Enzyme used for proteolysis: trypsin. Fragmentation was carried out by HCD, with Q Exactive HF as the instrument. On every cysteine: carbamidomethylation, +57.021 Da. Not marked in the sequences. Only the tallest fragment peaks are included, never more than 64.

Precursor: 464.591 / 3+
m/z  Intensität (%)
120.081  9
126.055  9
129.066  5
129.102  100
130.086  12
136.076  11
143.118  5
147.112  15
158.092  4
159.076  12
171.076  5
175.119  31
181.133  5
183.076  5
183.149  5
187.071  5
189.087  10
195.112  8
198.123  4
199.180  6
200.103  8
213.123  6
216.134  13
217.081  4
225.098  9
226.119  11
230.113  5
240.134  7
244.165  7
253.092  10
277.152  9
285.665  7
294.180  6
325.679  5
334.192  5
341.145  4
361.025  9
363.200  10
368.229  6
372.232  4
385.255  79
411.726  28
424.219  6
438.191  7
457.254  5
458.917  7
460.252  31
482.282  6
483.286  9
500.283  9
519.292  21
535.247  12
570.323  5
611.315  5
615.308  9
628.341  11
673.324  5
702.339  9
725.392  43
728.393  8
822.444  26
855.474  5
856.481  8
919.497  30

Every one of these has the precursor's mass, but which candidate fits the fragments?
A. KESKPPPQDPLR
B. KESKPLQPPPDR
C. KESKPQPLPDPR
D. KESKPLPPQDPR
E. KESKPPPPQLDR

Chosen: A (KESKPPPQDPLR). A count of matched b and y ions gives 13 for A, 7 for B, 7 for C, 7 for D and 11 for E.

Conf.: very strong
Annotated peaks: {"385.255": "y3", "725.392": "y6", "175.119": "y1", "460.252": "y8²⁺", "919.497": "y8", "411.726": "y7²⁺", "822.444": "y7", "216.134": "SK internal", "535.247": "PPPQD internal", "226.119": "PQ internal", "628.341": "y5", "189.087": "ES-CO internal", "363.200": "y6²⁺", "277.152": "b5-NH3²⁺", "500.283": "y4", "195.112": "PP internal", "458.917": "parent-NH3³⁺", "285.665": "b5²⁺", "240.134": "b2-H2O", "368.229": "y3-NH3", "325.679": "b6-NH3²⁺", "611.315": "y5-NH3", "334.192": "b6²⁺", "570.323": "b5", "158.092": "y1-NH3", "217.081": "ES internal", "198.123": "PQ-CO internal", "341.145": "PQD internal"}